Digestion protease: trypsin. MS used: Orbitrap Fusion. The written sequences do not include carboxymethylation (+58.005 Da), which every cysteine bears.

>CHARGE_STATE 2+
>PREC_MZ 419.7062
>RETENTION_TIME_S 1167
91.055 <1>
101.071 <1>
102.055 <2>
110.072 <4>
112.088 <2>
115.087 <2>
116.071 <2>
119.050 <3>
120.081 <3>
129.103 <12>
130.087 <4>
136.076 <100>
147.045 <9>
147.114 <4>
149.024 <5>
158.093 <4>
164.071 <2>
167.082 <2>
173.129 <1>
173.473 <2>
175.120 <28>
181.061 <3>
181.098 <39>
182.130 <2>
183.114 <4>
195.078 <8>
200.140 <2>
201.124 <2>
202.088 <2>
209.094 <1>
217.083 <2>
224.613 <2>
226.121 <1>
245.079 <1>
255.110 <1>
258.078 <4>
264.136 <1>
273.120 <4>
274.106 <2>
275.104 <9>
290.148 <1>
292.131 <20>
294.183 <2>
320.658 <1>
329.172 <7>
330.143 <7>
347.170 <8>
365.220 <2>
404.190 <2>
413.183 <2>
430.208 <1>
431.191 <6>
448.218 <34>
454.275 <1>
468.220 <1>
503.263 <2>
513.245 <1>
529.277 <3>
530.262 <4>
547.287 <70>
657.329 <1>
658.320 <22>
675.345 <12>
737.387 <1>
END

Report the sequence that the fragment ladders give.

Precursor m/z 419.7062, charge 2+, neutral mass 837.398 Da.

The y-ion series, read from the C-terminus, with a start of 19.018 (water plus a proton):
y1 175.120: +156.102 = R
y2 290.148: +115.028 = D
y3 347.170: +57.022 = G
y4 448.218: +101.048 = T
y5 547.287: +99.069 = V
y6 675.345: +128.058 = Q
The whole peptide (MH+) lies 163.06 above the last y ion, matching Y

The peptide YQVTGDR is the match, with a theoretical mass of 837.398 Da.

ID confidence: 99%
Fragment matches: {"101.07": "immonium Q", "112.09": "immonium R-17", "136.08": "immonium Y", "158.09": "y(1)-17", "173.13": "int(VT-28)", "175.12": "y(1)", "183.11": "int(VT-18)", "201.12": "int(VT)", "224.61": "y(4)(2+)", "264.14": "a(2)", "273.12": "y(2)-17", "274.11": "int(TGD)", "275.10": "b(2)-17", "290.15": "y(2)", "292.13": "b(2)", "329.17": "y(6)-18(2+)", "330.14": "y(3)-17", "347.17": "y(3)", "430.21": "y(4)-18", "431.19": "y(4)-17", "448.22": "y(4)", "529.28": "y(5)-18", "530.26": "y(5)-17", "547.29": "y(5)", "658.32": "y(6)-17", "675.35": "y(6)"}